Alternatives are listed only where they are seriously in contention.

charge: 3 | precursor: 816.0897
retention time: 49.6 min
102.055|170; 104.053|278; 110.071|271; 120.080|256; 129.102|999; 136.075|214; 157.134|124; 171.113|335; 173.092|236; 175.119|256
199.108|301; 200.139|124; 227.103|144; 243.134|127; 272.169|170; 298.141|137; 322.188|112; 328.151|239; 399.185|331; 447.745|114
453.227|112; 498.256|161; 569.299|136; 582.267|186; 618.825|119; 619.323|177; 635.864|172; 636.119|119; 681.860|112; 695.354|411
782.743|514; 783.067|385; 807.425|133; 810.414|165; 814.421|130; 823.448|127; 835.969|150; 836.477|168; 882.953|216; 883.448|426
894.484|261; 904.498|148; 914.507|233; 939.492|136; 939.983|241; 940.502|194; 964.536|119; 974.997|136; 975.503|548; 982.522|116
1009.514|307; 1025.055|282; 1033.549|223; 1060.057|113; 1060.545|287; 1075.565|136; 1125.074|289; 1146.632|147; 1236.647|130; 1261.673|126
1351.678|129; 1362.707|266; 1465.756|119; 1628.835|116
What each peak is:
- imm. E, 102.055
- imm. M, 104.053
- imm. H, 110.071
- imm. F, 120.080
- imm. Y, 136.075
- a2, 171.113
- y1, 175.119
- b2, 199.108
- int AK, 200.139
- int PE, 227.103
- int LE, 243.134
- int PEA, 298.141
- y2, 322.188
- b3, 328.151
- b4, 399.185
- y7^2+, 447.745
- y3, 453.227
- b5, 498.256
- b6, 569.299
- y4, 582.267
- y10^2+, 618.825
- y10^2+ 13C, 619.323
- y5, 695.354
- prec-NH3^3+, 810.414
- y13^2+, 814.421
- y6, 823.448
- y14^2+, 882.953
- y14^2+ 13C, 883.448
- y7, 894.484
- y15^2+, 939.492
- y16^2+, 974.997
- y8, 1009.514
- y18^2+, 1060.057
- y10, 1236.647
- y11, 1351.678
Proposed sequence: TPEAVALHYIDNLDAKLEMFR
Reliability: very high, 99%
Chemical formula: C110H172N28O33S; Backbone bonds with an ion: 17 of 20; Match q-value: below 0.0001; From protein: Metal dependent phosphohydrolase (Amuc_0847, B2UQE5); Taxon: Akkermansia muciniphila; Precursor neutral mass: 2445.247 Da

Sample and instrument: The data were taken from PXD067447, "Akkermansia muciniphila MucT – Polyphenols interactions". Material from Akkermansia muciniphila ATCC BAA-835 was analysed. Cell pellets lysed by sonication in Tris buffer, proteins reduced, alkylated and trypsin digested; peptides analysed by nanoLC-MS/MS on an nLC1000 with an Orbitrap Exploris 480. Sample conditions: strain: MucT (ATCC BAA-835); material: cells; medium: basal medium; treatment: vehicle control; time: 21 h. The enzyme used for digestion was trypsin. Acquisition details: instrument Orbitrap Exploris 480, fragmentation HCD.